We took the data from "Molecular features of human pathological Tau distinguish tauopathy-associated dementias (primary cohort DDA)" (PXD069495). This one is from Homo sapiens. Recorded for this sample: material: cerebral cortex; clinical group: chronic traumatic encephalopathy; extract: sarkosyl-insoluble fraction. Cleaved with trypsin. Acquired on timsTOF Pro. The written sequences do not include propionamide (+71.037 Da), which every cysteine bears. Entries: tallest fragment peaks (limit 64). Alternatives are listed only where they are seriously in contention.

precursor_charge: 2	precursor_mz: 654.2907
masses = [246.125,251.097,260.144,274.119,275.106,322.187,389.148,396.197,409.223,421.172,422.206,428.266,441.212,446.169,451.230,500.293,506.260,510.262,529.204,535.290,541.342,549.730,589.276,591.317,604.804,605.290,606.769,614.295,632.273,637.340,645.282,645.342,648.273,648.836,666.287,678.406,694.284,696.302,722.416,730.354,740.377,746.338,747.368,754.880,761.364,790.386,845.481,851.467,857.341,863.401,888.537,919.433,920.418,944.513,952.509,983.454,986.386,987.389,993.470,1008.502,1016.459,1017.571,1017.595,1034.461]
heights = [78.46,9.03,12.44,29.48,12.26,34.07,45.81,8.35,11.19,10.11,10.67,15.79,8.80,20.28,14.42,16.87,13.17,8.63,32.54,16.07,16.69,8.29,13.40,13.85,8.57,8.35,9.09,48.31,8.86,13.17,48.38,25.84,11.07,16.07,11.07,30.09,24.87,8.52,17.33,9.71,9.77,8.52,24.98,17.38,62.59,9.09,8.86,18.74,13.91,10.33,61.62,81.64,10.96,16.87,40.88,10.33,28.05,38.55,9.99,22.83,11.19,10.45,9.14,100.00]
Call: QYD[Dehydrated]GTFYEFR [low]
Interpreted peaks:
* 322.187 = y2
* 451.230 = y3
* 614.295 = y4
* 761.364 = y5
* 919.433 = y7
* 1016.459 = y8
* 389.148 = b3
* 446.169 = b4
* 694.284 = b6
* 857.341 = b7
* 986.386 = b8
* 274.119 = b2-H2O
* 275.106 = b2-NH3
* 529.204 = b5-H2O
* 666.287 = a6
* 645.282 = precursor-H2O++